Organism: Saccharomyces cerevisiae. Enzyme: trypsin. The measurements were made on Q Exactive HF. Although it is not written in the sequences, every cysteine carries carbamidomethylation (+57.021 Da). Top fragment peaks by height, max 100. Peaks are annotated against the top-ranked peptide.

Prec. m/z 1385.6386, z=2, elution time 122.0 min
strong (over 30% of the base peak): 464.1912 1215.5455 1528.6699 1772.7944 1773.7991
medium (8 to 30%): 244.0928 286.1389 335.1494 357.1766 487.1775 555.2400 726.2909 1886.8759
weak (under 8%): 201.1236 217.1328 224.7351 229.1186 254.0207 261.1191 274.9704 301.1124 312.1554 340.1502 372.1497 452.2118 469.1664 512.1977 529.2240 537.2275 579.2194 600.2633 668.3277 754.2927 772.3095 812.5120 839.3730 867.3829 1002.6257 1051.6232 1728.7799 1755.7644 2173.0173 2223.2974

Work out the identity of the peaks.
335.1494: y2 +CR, 464.1912: y3 +E, 579.2194: y4 +D, 726.2909: y5 +F, 839.3730: y6 +L, 1215.5455: y9 +TFQ, 1528.6699: y12 +PTD, 1772.7944: y14 +PF, 244.0928: b3 +AGD, 372.1497: b4 +Q, 487.1775: b5 +D, 600.2633: b6 +I, 772.3095: b8 +GD, 1755.7644: y14-NH3, 469.1664: b5-H2O, 754.2927: b8-H2O, 867.3829: b9-H2O, 201.1236: internal-DI-CO, 229.1186: internal-DI, 286.1389: internal-DIG, 301.1124: internal-GDQ, 357.1766: internal-QDI, 1773.7991: y14 M+1

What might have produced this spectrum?
AGDQDIGDLLPFPTDTFQLFDECR (0.99)

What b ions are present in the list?
b3, b4, b5, b6 and b8.

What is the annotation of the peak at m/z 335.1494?
What appears at m/z 335.1494 is y2, namely the last 2 residues (CR), charge 1+.

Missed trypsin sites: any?
No site was missed.